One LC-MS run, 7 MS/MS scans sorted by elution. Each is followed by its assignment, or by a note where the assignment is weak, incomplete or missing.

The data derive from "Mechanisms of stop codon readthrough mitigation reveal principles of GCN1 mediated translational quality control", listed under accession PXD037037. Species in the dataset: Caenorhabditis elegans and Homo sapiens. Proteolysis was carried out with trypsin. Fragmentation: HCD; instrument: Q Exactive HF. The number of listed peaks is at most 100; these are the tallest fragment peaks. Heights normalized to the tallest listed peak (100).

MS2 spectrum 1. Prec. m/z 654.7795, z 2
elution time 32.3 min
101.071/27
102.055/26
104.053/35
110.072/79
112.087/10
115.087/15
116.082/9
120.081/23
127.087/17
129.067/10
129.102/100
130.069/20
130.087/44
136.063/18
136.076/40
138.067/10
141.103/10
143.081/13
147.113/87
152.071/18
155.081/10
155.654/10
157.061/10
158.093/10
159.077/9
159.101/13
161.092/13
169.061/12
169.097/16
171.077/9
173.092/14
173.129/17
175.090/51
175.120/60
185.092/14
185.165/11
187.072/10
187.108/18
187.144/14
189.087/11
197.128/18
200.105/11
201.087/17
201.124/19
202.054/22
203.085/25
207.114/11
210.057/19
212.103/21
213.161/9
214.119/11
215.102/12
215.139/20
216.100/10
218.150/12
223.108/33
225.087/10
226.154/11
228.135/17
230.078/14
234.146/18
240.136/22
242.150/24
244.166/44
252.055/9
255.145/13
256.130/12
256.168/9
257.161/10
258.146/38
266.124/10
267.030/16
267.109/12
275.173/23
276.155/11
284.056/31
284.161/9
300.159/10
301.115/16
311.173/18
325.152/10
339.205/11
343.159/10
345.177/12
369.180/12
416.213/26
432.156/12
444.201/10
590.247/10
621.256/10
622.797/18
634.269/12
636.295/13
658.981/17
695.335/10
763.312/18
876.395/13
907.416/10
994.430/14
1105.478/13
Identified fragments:
immonium Q	101.071
immonium E	102.055
immonium M	104.053
y1-H2O	129.102
y1-NH3	130.087
y1	147.113
a2	175.090
b2	203.085
y2-H2O	257.161
y2-NH3	258.146
y2	275.173
b4	432.156
y5	634.269
y6	763.312
y7	876.395
ID: MANDLEDEDQK via the M+1 peak
Assignment confidence: firm

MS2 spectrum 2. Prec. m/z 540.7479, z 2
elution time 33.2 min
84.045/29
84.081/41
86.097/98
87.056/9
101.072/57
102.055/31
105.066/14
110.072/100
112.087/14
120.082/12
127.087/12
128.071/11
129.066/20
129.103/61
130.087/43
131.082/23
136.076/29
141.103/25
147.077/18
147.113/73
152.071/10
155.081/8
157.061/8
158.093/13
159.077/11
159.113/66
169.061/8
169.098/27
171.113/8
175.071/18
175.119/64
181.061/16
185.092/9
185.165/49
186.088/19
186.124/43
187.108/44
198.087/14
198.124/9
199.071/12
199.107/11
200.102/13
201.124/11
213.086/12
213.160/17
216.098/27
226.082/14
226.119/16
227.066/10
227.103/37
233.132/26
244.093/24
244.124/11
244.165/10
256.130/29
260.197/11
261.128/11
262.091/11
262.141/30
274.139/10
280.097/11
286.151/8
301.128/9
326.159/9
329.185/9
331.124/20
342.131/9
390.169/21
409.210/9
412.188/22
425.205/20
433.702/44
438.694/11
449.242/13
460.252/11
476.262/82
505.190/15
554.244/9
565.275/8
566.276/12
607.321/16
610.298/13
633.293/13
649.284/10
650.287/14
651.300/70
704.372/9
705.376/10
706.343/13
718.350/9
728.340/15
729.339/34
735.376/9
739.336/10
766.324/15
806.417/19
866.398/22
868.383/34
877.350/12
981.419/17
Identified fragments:
immonium E-H2O	84.045
immonium K-NH3	84.081
immonium Q	101.072
immonium E	102.055
immonium F	120.082
y1-H2O	129.103
y1-NH3	130.087
y1	147.113
a2	159.113
b2-H2O	169.098
b2	187.108
y2	262.141
int(SQD)	331.124
int(P(ox)EF)	390.169
y3	409.210
b4-H2O	412.188
y7-H2O²⁺	438.694
int(DP(ox)EF)	505.190
y5-H2O	633.293
y5	651.300
y6	766.324
y8	981.419
ID: VSQDP(ox)EFDK
Assignment confidence: tentative

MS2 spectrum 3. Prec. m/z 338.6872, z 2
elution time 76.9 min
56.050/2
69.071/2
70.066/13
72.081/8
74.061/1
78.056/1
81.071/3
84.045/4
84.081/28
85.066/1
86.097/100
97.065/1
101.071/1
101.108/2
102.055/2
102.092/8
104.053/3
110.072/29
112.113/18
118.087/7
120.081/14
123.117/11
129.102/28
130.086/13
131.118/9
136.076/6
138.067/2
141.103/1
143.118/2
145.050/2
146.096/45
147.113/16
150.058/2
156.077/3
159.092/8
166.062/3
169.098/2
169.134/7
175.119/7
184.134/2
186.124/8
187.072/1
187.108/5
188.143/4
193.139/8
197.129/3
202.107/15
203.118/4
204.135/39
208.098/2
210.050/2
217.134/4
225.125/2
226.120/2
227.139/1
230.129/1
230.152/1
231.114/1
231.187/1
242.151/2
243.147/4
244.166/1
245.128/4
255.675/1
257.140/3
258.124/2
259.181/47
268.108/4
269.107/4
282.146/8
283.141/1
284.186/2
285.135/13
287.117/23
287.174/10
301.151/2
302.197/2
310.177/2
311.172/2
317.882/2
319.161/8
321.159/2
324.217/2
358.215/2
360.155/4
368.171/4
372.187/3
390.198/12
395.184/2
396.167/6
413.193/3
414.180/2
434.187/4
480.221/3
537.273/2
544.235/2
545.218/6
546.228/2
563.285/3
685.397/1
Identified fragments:
immonium T	74.061
immonium K-NH3	84.081
a1	101.108
y1-H2O	129.102
y1-NH3	130.086
y1	147.113
b2-NH3	169.098
b2	186.124
y2-NH3	187.108
y2	204.135
b3	287.174
y3-H2O	301.151
y3	319.161
y4-H2O	372.187
y4	390.198
ID: KGTADGK
Assignment confidence: speculative
Other possibilities: TKGAN(deam)GK [speculative]
The evidence is split between these peptides.

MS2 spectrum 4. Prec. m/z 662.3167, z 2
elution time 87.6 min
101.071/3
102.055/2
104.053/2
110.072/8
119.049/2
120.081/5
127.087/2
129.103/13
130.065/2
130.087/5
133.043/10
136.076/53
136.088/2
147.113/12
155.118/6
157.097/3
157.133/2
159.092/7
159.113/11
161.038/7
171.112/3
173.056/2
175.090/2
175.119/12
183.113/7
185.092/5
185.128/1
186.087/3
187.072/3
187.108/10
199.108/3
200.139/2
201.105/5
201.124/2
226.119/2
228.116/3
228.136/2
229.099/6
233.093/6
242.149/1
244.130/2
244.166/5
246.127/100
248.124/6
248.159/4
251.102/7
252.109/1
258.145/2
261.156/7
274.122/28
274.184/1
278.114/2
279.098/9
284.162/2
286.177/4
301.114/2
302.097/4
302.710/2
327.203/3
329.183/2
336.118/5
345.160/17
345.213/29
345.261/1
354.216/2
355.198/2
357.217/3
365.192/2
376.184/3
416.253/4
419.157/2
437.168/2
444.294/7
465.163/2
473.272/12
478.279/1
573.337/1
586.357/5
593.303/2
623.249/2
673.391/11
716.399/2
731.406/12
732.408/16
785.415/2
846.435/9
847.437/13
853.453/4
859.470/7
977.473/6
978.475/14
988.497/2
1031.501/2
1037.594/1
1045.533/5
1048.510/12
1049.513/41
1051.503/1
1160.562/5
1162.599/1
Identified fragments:
immonium E	102.055
y1-H2O	129.103
y1-NH3	130.087
immonium Y	136.076
y1	147.113
immonium W	159.092
int(GAP)	226.119
int(IGA)	242.149
y2	248.159
a2	251.102
int(SIG)	258.145
b2	279.098
int(N(deam)GE)	302.097
y3-H2O	327.203
int(SIGA)	329.183
b3	336.118
y3	345.213
y4	416.253
a4	437.168
b4	465.163
y5	473.272
y6	586.357
y7	673.391
y8	859.470
y10	1045.533
y11	1160.562
ID: YN(deam)GEWSIGAPTK
Assignment confidence: firm

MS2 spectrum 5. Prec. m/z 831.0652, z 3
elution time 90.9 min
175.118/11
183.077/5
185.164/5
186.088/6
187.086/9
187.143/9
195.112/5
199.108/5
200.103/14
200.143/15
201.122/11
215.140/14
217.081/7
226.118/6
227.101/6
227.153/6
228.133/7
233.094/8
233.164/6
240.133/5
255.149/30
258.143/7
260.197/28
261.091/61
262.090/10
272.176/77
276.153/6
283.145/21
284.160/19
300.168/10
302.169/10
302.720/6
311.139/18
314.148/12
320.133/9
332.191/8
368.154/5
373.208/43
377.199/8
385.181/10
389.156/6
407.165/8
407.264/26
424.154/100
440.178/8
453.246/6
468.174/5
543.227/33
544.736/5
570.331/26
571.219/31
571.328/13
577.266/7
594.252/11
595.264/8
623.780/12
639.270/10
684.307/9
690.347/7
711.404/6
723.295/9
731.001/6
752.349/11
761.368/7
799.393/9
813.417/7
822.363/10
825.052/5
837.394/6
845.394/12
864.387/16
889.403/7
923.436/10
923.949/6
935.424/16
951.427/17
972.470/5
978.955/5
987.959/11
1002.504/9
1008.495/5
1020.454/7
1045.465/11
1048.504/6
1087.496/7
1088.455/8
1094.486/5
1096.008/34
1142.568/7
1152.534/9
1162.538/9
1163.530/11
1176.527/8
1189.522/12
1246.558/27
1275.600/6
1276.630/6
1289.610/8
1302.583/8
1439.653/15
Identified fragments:
y2-H2O	258.143
a2	272.176
y2	276.153
b2	300.168
int(THE)	368.154
y3	377.199
y9²⁺	544.736
y5	594.252
y10²⁺	595.264
b6-H2O	684.307
y6	723.295
y19³⁺	731.001
b13-H2O²⁺	761.368
y7	822.363
precursor-NH3³⁺	825.052
y14²⁺	845.394
y16²⁺	923.436
y8	951.427
y17-H2O²⁺	978.955
y17²⁺	987.959
y18²⁺	1045.465
b18-H2O²⁺	1048.504
y19-NH3²⁺	1087.496
y9	1088.455
y19²⁺	1096.008
y20²⁺	1152.534
b20-H2O²⁺	1163.530
y10	1189.522
y11	1302.583
y12	1439.653
ID: WITDEGVHIHITHEVEGC(cam)TEK via the M+1 peak
Assignment confidence: firm

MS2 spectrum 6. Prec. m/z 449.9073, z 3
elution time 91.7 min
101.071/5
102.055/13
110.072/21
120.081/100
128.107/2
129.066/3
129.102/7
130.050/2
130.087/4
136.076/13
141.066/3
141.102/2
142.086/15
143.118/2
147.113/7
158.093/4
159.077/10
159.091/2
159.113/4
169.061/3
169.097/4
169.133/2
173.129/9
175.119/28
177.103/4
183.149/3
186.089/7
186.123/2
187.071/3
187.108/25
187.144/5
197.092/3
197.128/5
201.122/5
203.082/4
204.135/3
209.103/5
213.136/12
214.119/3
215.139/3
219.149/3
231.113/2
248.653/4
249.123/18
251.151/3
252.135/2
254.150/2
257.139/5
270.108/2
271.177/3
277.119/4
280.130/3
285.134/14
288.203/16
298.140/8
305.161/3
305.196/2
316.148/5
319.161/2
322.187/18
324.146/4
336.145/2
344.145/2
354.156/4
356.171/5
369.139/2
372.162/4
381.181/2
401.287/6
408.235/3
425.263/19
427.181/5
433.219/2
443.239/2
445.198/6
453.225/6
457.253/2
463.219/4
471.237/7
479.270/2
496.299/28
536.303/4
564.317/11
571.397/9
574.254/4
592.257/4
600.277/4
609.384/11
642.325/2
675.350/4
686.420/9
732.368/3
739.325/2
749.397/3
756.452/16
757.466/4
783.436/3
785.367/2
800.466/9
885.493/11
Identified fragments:
immonium E	102.055
immonium H	110.072
immonium F	120.081
y1-NH3	158.093
y1	175.119
int(AH)	209.103
y3²⁺	213.136
y4²⁺	248.653
a2	249.123
int(HL)	251.151
y2-NH3	271.177
b2	277.119
y2	288.203
y5²⁺	305.196
int(LAH)	322.187
y3-NH3	408.235
y3	425.263
b7-H2O²⁺	453.225
b3	463.219
y4-NH3	479.270
y4	496.299
y8²⁺	536.303
b4-H2O	574.254
b4	592.257
y5	609.384
b5	739.325
y6	756.452
y7	885.493
ID: FEK(cm)EFLAHLR
Assignment confidence: fair

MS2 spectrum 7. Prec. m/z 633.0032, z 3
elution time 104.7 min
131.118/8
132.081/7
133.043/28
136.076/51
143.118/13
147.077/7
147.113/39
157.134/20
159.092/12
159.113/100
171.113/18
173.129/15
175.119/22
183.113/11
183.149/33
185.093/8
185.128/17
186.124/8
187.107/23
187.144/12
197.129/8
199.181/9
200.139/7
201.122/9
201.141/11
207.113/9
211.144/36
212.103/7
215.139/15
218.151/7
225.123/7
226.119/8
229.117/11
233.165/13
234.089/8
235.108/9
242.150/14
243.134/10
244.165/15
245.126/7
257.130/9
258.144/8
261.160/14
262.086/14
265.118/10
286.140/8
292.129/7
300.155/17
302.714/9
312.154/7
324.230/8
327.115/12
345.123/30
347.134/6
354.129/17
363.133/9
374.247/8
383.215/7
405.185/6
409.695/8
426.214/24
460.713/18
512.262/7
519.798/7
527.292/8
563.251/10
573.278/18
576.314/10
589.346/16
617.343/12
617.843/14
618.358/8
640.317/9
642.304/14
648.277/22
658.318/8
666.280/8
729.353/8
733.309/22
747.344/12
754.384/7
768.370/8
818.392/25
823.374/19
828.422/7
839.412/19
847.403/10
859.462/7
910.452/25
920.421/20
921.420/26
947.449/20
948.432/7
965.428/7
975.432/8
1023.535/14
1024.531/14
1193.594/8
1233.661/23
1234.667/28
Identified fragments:
immonium C(cam)	133.043
a2	159.113
y1	175.119
b2	187.107
y5-NH3²⁺	312.154
b3	347.134
y3	383.215
y4	512.262
y11²⁺	617.343
y11²⁺ M+1	617.843
y5	640.317
y6	768.370
y7	839.412
y8	910.452
y9	1023.535
y9 M+1	1024.531
y11	1233.661
y11 M+1	1234.667
ID: SVC(cam)TTLPLLAAQQEHAR via the M+2 peak
Assignment confidence: firm